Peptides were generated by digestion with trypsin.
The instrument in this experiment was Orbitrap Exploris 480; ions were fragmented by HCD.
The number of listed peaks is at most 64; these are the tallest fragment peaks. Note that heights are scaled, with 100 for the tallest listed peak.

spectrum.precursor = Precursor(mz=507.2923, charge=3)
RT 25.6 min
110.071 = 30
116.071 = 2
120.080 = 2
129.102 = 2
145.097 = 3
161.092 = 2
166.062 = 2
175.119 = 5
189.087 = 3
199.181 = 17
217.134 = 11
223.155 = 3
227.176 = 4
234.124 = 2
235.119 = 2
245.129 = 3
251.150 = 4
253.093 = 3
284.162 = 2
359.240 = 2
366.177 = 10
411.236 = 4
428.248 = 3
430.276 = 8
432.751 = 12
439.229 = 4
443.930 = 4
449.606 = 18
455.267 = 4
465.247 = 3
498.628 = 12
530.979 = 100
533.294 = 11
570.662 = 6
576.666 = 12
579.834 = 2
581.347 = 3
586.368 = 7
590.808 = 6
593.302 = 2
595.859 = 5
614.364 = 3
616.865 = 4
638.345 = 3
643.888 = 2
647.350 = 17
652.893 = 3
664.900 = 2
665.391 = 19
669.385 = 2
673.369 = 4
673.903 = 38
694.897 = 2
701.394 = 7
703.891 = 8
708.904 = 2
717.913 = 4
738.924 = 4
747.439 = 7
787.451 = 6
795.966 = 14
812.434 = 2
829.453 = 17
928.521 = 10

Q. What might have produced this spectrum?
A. IIIDHVQDGVALAR
Certainty: near certain, 99%

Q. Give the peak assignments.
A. 110.07 H immonium, 199.18 a2, 829.45 y8, 647.35 y12++, 533.29 y10++, 928.52 y9, 366.18 int IDH, 703.89 y13++, 430.28 y4, 586.37 y6, 701.39 y7, 590.81 y11++, 175.12 y1, 227.18 b2, 465.25 int IDHV, 638.35 y12-H2O++, 359.24 y3, 812.43 y8-NH3

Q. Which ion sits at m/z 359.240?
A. The ion y3 accounts for m/z 359.240: the last 3 residues (LAR), charge 1+.

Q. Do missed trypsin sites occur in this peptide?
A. No, none.

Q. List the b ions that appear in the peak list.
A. b2.

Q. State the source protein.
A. Metal dependent phosphohydrolase (Amuc_0264, B2UMF8), residues 361 to 374.